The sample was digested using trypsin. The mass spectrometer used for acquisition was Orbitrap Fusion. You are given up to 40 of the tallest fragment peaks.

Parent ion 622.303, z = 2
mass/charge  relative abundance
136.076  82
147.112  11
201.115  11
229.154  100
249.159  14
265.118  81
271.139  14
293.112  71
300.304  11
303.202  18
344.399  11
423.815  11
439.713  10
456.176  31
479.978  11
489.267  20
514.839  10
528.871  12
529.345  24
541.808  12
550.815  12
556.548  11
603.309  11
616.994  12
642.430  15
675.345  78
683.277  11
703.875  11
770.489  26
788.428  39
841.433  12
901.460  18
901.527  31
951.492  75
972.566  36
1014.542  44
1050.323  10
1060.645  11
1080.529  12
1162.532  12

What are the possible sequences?
YEYLWADGVK
Confidence: 0.99

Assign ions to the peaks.
147.112: y1, 303.202: y3, 489.267: y5, 675.345: y6, 788.428: y7, 951.492: y8, 1080.529: y9, 293.112: b2, 456.176: b3, 229.154: y2-NH3, 265.118: a2, 136.076: immonium Y